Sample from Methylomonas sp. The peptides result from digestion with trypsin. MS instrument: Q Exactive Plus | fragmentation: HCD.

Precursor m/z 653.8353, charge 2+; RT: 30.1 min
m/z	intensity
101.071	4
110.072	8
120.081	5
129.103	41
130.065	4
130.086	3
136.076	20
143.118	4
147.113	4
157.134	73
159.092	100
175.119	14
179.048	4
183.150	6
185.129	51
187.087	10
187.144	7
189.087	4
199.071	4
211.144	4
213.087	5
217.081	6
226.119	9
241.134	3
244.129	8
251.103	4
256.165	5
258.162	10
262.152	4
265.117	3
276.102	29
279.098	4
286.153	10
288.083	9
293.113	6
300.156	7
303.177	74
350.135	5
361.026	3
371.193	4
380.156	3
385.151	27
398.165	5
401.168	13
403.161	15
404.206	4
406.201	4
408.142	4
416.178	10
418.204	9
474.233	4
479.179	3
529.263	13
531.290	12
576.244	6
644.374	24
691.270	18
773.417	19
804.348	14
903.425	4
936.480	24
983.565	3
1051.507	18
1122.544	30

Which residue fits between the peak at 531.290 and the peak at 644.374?
The separation is 113.084, consistent with leucine or isoleucine (L/I) at residue mass 113.084.

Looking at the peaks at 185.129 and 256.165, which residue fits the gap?
The peaks are 71.036 apart, matching alanine (A) with residue mass 71.037.

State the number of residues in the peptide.
The peptide has 11 residues.

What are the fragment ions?
101.071 -> Q immonium; 136.076 -> Y immonium; 157.134 -> a2; 175.119 -> y1; 185.129 -> b2; 251.103 -> int DY-CO; 256.165 -> b3; 265.117 -> int YE-CO; 279.098 -> int DY; 286.153 -> y2-NH3; 293.113 -> int YE; 300.156 -> int LAD; 303.177 -> y2; 350.135 -> int ADY; 371.193 -> b4; 406.201 -> int YEL; 408.142 -> int DYE; 418.204 -> y3; 479.179 -> int ADYE; 531.290 -> y4; 644.374 -> y5; 773.417 -> y6; 936.480 -> y7; 1051.507 -> y8; 1122.544 -> y9

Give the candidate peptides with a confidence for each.
1) ALADYELLDQR [secure]

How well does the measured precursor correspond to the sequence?
The mass error is -0.3 ppm, as the calculated m/z is 653.8355.

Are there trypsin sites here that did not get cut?
None.

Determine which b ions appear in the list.
b2, b3 and b4.